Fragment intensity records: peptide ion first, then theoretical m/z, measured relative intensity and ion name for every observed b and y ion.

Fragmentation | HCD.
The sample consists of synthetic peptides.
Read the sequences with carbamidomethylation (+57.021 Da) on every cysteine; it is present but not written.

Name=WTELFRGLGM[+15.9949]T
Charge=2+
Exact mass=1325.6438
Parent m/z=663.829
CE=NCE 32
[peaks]
120.066 | 12 = y_1
267.101 | 9 = y_2
288.134 | 28 = b_2
324.122 | 7 = y_3
417.177 | 12 = b_3
494.228 | 2 = y_5
530.261 | 4 = b_4
530.782 | 2 = b_9²⁺
604.300 | 2 = b_10²⁺
650.329 | 21 = y_6
797.397 | 54 = y_7
833.430 | 8 = b_6
890.452 | 5 = b_7
910.482 | 49 = y_8
1003.536 | 20 = b_8
1039.524 | 100 = y_9
1060.557 | 15 = b_9
1140.572 | 63 = y_10
1207.593 | 3 = b_10
//

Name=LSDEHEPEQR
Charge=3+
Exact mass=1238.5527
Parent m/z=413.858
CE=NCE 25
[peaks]
175.119 | 1 = y_1
201.123 | 4 = b_2
265.140 | 3 = y_4²⁺
303.178 | 6 = y_2
356.151 | 1 = b_6²⁺
398.191 | 9 = y_6²⁺
462.712 | 8 = y_7²⁺
520.226 | 22 = y_8²⁺
529.273 | 23 = y_4
563.742 | 100 = y_9²⁺
658.315 | 8 = y_5
795.374 | 2 = y_6
//

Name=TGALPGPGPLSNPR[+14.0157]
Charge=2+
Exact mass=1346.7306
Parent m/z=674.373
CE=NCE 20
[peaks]
230.114 | 9 = b_3
343.198 | 13 = b_4
440.250 | 1 = b_5
497.272 | 3 = b_6
503.277 | 100 = y_10²⁺
559.819 | 7 = y_11²⁺
595.338 | 1 = y_12²⁺
651.346 | 1 = b_8
697.399 | 1 = y_6
851.473 | 5 = y_8
908.495 | 3 = y_9
1005.548 | 33 = y_10
//

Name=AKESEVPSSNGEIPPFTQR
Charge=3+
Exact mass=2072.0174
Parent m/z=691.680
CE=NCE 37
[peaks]
175.119 | 11 = y_1
200.139 | 5 = b_2
303.178 | 3 = y_2
324.677 | 16 = y_5²⁺
329.182 | 3 = b_3
373.203 | 33 = y_6²⁺
404.225 | 6 = y_3
416.214 | 1 = b_4
545.257 | 5 = b_5
551.294 | 9 = y_4
644.325 | 16 = b_6
648.346 | 44 = y_5
741.378 | 2 = b_7
745.399 | 100 = y_6
858.483 | 11 = y_7
915.442 | 1 = b_9
1029.485 | 1 = b_10
1044.547 | 3 = y_9
1086.506 | 2 = b_11
1215.549 | 6 = b_12
//

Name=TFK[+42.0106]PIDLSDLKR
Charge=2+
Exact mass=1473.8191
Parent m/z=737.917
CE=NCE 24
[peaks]
175.119 | 2 = y_1
249.123 | 3 = b_2
419.229 | 34 = b_3
528.806 | 9 = y_9²⁺
613.859 | 54 = y_10²⁺
618.357 | 3 = y_5
687.393 | 2 = y_11²⁺
731.441 | 7 = y_6
846.468 | 6 = y_7
959.552 | 1 = y_8
1056.605 | 100 = y_9
1226.710 | 7 = y_10
//

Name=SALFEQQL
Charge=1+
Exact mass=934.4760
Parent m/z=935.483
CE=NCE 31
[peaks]
132.102 | 6 = y_1
159.076 | 14 = b_2
260.160 | 22 = y_2
272.160 | 100 = b_3
388.219 | 13 = y_3
419.229 | 23 = b_4
517.262 | 3 = y_4
548.271 | 26 = b_5
676.330 | 11 = b_6
804.389 | 9 = b_7
//